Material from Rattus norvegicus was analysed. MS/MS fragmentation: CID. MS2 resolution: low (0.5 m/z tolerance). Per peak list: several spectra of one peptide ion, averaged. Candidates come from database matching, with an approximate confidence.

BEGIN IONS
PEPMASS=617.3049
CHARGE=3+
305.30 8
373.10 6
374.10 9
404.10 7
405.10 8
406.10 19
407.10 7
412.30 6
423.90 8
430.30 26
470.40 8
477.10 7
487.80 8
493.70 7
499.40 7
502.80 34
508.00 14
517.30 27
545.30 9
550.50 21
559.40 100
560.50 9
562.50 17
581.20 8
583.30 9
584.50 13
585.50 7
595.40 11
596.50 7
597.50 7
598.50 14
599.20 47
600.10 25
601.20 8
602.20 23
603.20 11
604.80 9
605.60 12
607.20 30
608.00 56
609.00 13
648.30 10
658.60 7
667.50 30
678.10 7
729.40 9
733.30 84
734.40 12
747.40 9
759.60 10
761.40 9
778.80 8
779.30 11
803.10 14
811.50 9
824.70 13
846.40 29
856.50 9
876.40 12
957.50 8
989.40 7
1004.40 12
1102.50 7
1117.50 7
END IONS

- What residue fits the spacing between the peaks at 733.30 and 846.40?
  The distance between the peaks is 113.10, which fits the residue mass of leucine or isoleucine (L/I), 113.08.

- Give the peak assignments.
  423.90 = y8++, 487.80 = y9++, 493.70 = b8-H2O++, 502.80 = b8++, 517.30 = y5, 559.40 = b9++, 602.20 = y6-H2O, 667.50 = b11++, 729.40 = b6, 733.30 = y7, 734.40 = y7 M+1, 747.40 = y13++, 811.50 = y14++, 846.40 = y8, 876.40 = b7, 1004.40 = b8, 1117.50 = b9

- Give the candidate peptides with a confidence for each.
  {"DLKQEDFQLLCPDGTK": "very strong, 99%"}